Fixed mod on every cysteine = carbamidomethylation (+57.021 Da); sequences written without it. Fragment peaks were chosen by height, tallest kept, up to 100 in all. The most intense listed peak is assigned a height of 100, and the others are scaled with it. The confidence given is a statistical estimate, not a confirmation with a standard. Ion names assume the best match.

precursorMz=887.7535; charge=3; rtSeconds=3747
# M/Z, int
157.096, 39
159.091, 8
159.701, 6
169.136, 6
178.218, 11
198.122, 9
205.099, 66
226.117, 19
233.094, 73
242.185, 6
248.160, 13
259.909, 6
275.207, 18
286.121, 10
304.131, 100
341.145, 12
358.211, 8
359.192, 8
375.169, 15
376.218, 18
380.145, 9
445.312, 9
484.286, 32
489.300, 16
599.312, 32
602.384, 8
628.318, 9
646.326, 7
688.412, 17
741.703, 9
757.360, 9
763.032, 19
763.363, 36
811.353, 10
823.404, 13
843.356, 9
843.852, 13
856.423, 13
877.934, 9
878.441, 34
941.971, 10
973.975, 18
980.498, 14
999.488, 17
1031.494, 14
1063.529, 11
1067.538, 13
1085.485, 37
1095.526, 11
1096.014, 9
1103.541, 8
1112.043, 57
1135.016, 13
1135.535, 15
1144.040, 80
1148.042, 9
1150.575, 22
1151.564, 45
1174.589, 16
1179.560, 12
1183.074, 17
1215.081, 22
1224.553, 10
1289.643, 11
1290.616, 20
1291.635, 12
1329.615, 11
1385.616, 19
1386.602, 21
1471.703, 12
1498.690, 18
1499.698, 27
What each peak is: {"b3": 304.131, "y20++": 1144.040, "b2": 233.094, "a2": 205.099, "y20-CH4SO++": 1112.043, "b11-H2O": 1150.575, "y22++": 1215.081, "int PQ": 226.117, "y17++": 973.975, "y3": 376.218, "y22-CH4SO++": 1183.074, "y18-CH4SO++": 999.488, "y4": 489.300, "y20-NH3++": 1135.535, "b4": 375.169, "y18++": 1031.494, "b21-NH3++": 1135.016, "y2": 248.160, "y21++": 1179.560, "int PQD": 341.145, "y9": 1063.529, "y19++": 1095.526, "y17-CH4SO++": 941.971, "b3-H2O": 286.121, "int PQ-CO": 198.122, "y5": 602.384, "y3-H2O": 358.211, "y3-NH3": 359.192}
Interpretation: TMAAPQDSLRPGEEDEGM[Oxidation]QLLQTK
P(correct): 90%
PTMs: oxidation on M18 | Theoretical neutral mass: 2660.2422 Da | Error: -1.3 ppm | Source protein: Receptor for retinol uptake STRA6 (STRA6, Q9BX79) | Residues: 598-621 | Protein's organism: Homo sapiens | Observed mass: 2660.239 Da | Residues the ladder does not order: T1-M2, S8-D15, E16-Q19, T23-K24
Further peaks fit a co-eluting peptide: RIVDDWANDGWGLKK (2+), giving y2 275.207, y4 445.312, b4 484.286, b5 599.312, y6 688.412, b7 856.423, y10 1174.589, b12 1385.616

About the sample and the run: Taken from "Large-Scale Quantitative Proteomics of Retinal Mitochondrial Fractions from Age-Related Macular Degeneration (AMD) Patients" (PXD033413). The sample was sourced from Homo sapiens. Sample conditions: material: retinal pigment epithelium, organelle-enriched fraction; clinical group: early AMD (Minnesota Grading System stage 2). The proteins were cleaved with trypsin. Instrument: Orbitrap Fusion Lumos.